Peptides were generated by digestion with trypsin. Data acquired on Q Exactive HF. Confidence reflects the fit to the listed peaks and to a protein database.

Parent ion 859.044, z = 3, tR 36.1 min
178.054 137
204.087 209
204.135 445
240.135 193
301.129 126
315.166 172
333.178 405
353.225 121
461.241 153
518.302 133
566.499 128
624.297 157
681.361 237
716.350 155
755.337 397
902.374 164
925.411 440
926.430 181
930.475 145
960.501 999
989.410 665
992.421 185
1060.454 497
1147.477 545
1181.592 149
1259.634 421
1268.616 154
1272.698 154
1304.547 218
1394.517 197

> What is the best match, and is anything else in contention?
KELFYKADGESC[Carbamidomethyl]SASM[Oxidation]MYQEGK (confidence 85%); alternatively KELFYKADGESC[Carbamidomethyl]SASMM[Oxidation]YQEGK (confidence 15%)
Positional isomers that this scan does not fully resolve.

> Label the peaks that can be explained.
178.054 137 ?
204.087 209 ?
204.135 445 y2
240.135 193 b2-H2O
301.129 126 ?
315.166 172 y3-H2O
333.178 405 y3
353.225 121 b3-H2O
461.241 153 y4
518.302 133 b4
566.499 128 ?
624.297 157 y5
681.361 237 b5
716.350 155 ?
755.337 397 y6
902.374 164 y7
925.411 440 y8-CH4SO
926.430 181 ?
930.475 145 ?
960.501 999 ?
989.410 665 y8
992.421 185 ?
1060.454 497 y9
1147.477 545 y10
1181.592 149 b10
1259.634 421 ?
1268.616 154 b11
1272.698 154 ?
1304.547 218 ?
1394.517 197 y12

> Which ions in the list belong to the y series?
y2, y3, y4, y5, y6, y7, y8, y9, y10 and y12.

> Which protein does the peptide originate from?
Antithrombin-III (SERPINC1, P01008), residues 268 to 289.

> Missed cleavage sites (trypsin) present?
Number missed: 2, directly after K1 and K6.

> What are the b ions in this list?
b4, b5, b10 and b11.